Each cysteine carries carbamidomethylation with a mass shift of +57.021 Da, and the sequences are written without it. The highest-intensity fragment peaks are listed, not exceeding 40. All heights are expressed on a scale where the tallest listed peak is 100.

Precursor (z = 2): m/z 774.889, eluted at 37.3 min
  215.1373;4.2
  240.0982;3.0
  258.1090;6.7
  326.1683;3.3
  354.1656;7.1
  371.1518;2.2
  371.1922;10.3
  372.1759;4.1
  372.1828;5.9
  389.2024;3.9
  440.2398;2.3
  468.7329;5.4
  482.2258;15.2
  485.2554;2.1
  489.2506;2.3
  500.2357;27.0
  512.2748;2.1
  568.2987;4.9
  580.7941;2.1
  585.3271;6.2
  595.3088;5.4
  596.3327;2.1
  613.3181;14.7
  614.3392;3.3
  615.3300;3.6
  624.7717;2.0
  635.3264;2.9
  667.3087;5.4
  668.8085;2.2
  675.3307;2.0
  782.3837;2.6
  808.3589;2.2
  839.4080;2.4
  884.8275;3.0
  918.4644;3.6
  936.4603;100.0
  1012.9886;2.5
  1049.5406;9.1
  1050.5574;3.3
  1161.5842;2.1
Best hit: ELEQIPGFQCLSK 0.99
Formula: C68H109N17O22S
Calculated monoisotopic mass: 1547.7654 Da
Explained intensity: 77%
Cleavages seen: 5 of 12
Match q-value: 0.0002
Organism: Ovis aries
Order not shown by the fragments: E1-E3, F8-K13
Identified fragments:
  215.1373;4.2 <a2>
  240.0982;3.0 <internal EQ-H2O>
  258.1090;6.7 <internal EQ>
  326.1683;3.3 <none>
  354.1656;7.1 <b3-H2O>
  371.1518;2.2 <none>
  371.1922;10.3 <internal LEQ>
  372.1759;4.1 <b3>
  372.1828;5.9 <none>
  389.2024;3.9 <none>
  440.2398;2.3 <none>
  468.7329;5.4 <y8++>
  482.2258;15.2 <b4-H2O>
  485.2554;2.1 <none>
  489.2506;2.3 <y4-H2O>
  500.2357;27.0 <b4>
  512.2748;2.1 <none>
  568.2987;4.9 <none>
  580.7941;2.1 <y10-NH3++>
  585.3271;6.2 <a5>
  595.3088;5.4 <b5-H2O>
  596.3327;2.1 <none>
  613.3181;14.7 <b5>
  614.3392;3.3 <none>
  615.3300;3.6 <none>
  624.7717;2.0 <none>
  635.3264;2.9 <none>
  667.3087;5.4 <none>
  668.8085;2.2 <none>
  675.3307;2.0 <none>
  782.3837;2.6 <y6>
  808.3589;2.2 <none>
  839.4080;2.4 <y7>
  884.8275;3.0 <none>
  918.4644;3.6 <none>
  936.4603;100.0 <y8>
  1012.9886;2.5 <none>
  1049.5406;9.1 <y9>
  1050.5574;3.3 <none>
  1161.5842;2.1 <none>

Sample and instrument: Sample from Ovis aries. Proteins were cut into peptides with trypsin. MS used: timsTOF Pro.